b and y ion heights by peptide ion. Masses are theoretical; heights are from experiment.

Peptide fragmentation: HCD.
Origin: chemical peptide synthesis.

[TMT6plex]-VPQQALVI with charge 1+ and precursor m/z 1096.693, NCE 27
329.239 0.820 b1
426.291 0.030 b2
543.350 0.040 y5
554.350 0.160 b3
682.409 0.310 b4
753.446 0.500 b5
768.461 1.000 y7
866.530 0.760 b6
965.598 0.950 b7

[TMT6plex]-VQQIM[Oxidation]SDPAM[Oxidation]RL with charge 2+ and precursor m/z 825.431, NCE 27
329.239 0.100 b1
457.297 0.040 b2
585.356 0.050 b3
603.328 1.000 y5
698.440 0.050 b4
759.884 0.040 b11²⁺
805.387 0.010 y7
845.475 0.020 b5
952.423 0.010 y8
1047.534 0.550 b7
1215.624 0.010 b9
1321.624 0.020 y11

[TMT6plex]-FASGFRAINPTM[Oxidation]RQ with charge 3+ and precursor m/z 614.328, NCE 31
147.076 0.333 y1
448.253 0.667 b6²⁺
592.329 0.333 b4
597.335 1.000 b9²⁺
648.313 0.333 y5
696.385 0.333 b11²⁺

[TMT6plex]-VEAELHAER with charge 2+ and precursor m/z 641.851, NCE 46
175.119 0.550 y1
304.162 0.060 y2
329.239 0.190 b1
375.199 0.090 y3
454.756 0.030 b6²⁺
458.281 0.330 b2
512.258 0.090 y4
529.318 0.280 b3
625.342 0.150 y5
658.361 1.000 b4
754.384 0.030 y6
771.445 0.400 b5
825.421 0.110 y7
908.504 0.020 b6
954.464 0.060 y8

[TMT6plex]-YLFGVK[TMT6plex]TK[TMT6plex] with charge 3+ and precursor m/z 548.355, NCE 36
376.276 0.360 y1
393.234 0.650 b1
417.794 0.180 y3²⁺
467.328 0.120 y4²⁺
477.323 0.270 y2
495.839 0.400 y5²⁺
506.318 0.520 b2
569.373 1.000 y6²⁺
583.871 0.170 b6²⁺
625.915 0.830 y7²⁺
634.394 0.090 b7²⁺
653.386 0.210 b3
710.407 0.150 b4
809.476 0.130 b5
834.581 0.150 y3
990.671 0.150 y5
1137.740 0.080 y6
1250.824 0.020 y7

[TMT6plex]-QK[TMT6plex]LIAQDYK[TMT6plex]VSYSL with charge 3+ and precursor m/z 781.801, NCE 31
132.102 0.040 y1
219.134 0.120 y2
358.247 0.180 b2²⁺
414.789 0.510 b3²⁺
471.331 1.000 b4²⁺
506.850 0.490 b5²⁺
570.879 0.310 b6²⁺
628.392 0.980 b7²⁺
709.924 0.120 b8²⁺
715.487 0.030 b2
828.571 0.040 b3
888.553 0.150 b9²⁺
925.556 0.110 y6
938.087 0.100 b10²⁺
941.655 0.070 b4
981.603 0.080 b11²⁺
993.587 0.070 y13²⁺
1012.692 0.050 b5
1063.135 0.040 b12²⁺
1088.619 0.240 y7
1203.646 0.130 y8
1331.704 0.070 y9
1402.742 0.160 y10
1515.826 0.030 y11

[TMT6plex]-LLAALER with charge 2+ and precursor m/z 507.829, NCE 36
175.119 1.000 y1
304.162 0.040 y2
343.254 0.550 b1
417.246 0.030 y3
456.338 0.210 b2
488.283 0.080 y4
527.375 0.400 b3
559.320 0.170 y5
598.413 0.890 b4
672.404 0.360 y6
711.497 0.450 b5
840.539 0.300 b6

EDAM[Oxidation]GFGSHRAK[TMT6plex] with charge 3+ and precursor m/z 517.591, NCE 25
245.077 0.080 b2
302.211 0.030 y3²⁺
316.114 0.050 b3
370.740 0.060 y4²⁺
376.276 0.020 y1
414.256 0.050 y5²⁺
442.767 0.410 y6²⁺
447.313 0.030 y2
463.149 0.040 b4
516.301 0.160 y7²⁺
544.812 1.000 y8²⁺
618.329 0.260 y9²⁺
653.848 0.190 y10²⁺
711.362 0.060 y11²⁺

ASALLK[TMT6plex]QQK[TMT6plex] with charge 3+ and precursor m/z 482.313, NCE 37
159.076 0.150 b2
230.114 0.140 b3
343.198 0.090 b4
376.276 0.960 y1
495.329 0.970 y4²⁺
504.334 0.320 y2
551.871 1.000 y5²⁺
608.413 0.280 y6²⁺
632.393 0.440 y3
643.932 0.330 y7²⁺